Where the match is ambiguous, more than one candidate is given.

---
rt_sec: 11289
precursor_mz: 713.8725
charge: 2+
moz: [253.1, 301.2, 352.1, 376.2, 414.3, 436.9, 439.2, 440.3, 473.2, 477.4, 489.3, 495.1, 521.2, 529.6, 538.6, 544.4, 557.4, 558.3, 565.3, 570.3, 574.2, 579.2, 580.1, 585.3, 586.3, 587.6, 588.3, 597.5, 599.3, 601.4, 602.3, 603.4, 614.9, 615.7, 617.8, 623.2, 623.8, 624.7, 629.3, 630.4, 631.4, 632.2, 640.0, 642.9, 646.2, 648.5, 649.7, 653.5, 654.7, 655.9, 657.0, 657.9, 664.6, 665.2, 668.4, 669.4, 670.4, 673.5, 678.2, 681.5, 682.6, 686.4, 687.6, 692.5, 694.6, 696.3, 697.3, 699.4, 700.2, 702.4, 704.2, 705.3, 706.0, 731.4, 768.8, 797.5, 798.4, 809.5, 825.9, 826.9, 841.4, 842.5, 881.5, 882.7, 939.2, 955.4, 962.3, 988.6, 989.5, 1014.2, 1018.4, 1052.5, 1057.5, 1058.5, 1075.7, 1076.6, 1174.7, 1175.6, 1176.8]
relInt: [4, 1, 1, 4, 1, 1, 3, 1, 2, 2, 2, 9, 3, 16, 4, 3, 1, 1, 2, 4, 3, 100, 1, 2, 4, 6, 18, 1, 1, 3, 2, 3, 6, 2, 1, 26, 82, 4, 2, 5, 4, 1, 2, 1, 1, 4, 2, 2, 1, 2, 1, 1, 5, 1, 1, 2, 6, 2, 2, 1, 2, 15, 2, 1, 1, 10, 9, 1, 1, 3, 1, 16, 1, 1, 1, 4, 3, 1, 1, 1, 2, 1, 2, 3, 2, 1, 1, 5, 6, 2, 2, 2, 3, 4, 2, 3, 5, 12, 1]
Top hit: [TMT6plex]-AISEPNFSVAY
Chance of being right: 0.90
Modifications: a TMT 6/10/11-plex tag on the N-terminus
Molecular formula: C63[13C]4H100N13[15N]O20
Theoretical neutral mass: 1425.7343 Da
Error: -2.7 ppm
Intensity explained: 7%
Precursor neutral mass: 1425.730 Da
Peptide ends: one end was not made by the enzyme
Order not fixed by the main ion series: A1-E4, P5-N6, S8-V9, A10-Y11
Fragment matches: 253.1 is y2+ | 439.2 is y4+ | 586.3 is y5+ | 630.4 is b4+ | 797.5 is y7+ | 988.6 is b7+ | 1057.5 is b8-H2O+ | 1058.5 is b8-NH3+ | 1174.7 is b9+

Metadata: The sample comes from Rattus norvegicus. The sample: strain: Han Wistar (RjHan:WI); time: 12 weeks on diet; diet: CDAA and CSAA animals mixed in one TMT plex. Enzyme: trypsin. Instrument: Orbitrap Fusion Lumos, CID. Expect fragment mass errors of up to 0.5 m/z.